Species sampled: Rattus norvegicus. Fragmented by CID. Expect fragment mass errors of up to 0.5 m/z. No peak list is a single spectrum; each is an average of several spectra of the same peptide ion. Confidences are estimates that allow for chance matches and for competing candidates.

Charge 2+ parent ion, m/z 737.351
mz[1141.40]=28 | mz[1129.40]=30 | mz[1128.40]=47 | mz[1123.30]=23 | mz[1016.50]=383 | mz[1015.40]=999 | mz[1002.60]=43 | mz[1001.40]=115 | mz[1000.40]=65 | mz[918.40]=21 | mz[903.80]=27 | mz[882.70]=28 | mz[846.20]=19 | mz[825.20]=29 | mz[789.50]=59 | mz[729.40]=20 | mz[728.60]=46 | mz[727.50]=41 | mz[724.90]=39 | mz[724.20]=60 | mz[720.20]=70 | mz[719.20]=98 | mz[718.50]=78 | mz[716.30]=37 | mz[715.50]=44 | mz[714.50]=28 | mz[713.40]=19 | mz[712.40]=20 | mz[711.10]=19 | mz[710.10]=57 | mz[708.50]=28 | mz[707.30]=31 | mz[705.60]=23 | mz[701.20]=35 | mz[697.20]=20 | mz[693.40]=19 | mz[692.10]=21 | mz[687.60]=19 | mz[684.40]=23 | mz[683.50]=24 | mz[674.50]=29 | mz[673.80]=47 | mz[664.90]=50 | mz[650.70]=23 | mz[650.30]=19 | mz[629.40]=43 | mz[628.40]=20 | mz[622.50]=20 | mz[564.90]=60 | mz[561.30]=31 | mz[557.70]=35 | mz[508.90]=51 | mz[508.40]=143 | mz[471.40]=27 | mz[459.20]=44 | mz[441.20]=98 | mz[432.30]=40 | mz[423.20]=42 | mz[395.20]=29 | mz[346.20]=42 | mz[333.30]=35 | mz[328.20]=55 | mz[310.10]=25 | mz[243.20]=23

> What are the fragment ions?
{"333.30": "y3", "432.30": "y4", "561.30": "y5", "674.50": "y6", "789.50": "y7", "918.40": "y8", "1015.40": "y9", "508.40": "y9^2", "346.20": "b3", "459.20": "b4", "1141.40": "b10", "328.20": "b3-18", "441.20": "b4-18", "1016.50": "y9 13C"}

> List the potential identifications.
ESELPEDLEVGEK
Match confidence: near certain